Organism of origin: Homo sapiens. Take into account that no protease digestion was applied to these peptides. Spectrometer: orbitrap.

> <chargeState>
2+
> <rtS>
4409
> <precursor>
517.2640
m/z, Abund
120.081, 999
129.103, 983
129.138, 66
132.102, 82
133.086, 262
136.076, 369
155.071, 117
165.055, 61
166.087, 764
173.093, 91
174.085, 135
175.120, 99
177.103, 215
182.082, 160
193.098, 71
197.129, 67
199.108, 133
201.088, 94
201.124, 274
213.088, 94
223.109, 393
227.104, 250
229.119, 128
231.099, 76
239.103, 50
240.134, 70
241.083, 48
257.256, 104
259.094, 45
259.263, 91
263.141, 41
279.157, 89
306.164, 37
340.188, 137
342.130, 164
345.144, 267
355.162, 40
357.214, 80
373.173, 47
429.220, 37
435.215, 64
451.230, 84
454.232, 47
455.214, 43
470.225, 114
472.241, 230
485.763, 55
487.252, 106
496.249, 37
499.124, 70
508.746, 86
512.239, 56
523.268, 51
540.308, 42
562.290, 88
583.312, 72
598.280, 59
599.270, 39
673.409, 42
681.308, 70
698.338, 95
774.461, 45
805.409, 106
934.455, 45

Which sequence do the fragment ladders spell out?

With m/z 517.2640 and charge 2+, the precursor has a neutral mass of 1032.513 Da.

Here is the y series, read from the C-terminus and starting from water plus a proton (19.018):
y1 166.087: +147.069 = F
y2 223.109: +57.022 = G
y(n) 562.290: +339.181 = a stretch that the mass alone does not identify
y(n) 805.409: +243.119 = maybe D + K, or G + W, or R + S; order not shown
y(n) 934.455: +129.046 = E
MH+ minus the last y ion: 99.07 = V

The b ions, taken from the N-terminus, build up from a proton (1.007):
b2 229.119: +228.112 = maybe D + L/I, or E + V, or M + P; order not shown
b3 357.214: +128.095 = K
b4 472.241: +115.027 = D
b6 698.338: +226.097 = maybe E + P; order not shown
From the last b ion to the whole peptide (MH+ - H2O): 317.17 = a stretch that the mass alone does not identify

From b 698.338, y 223.109 and the neutral mass: 113.08 = L/I

Together the steps give VEKD(226.097 Da)LGF, with each open stretch written as its mass. I and L are not distinguished.

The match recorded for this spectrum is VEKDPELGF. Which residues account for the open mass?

Gap 226.097 -> PE (226.095)
The whole peptide comes to 1032.513 Da, against 1032.513 measured.

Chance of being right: 99%
Ion assignments:
- 120.081: immonium F
- 166.087: y1
- 201.124: a2
- 223.109: y2
- 229.119: b2
- 340.188: b3-NH3
- 342.130: internal-DPE
- 355.162: internal-EKD-H2O
- 357.214: b3
- 373.173: internal-EKD
- 454.232: b4-H2O
- 455.214: b4-NH3
- 470.225: internal-EKDP
- 472.241: b4
- 562.290: y5
- 681.308: b6-NH3
- 698.338: b6
- 805.409: y7
- 934.455: y8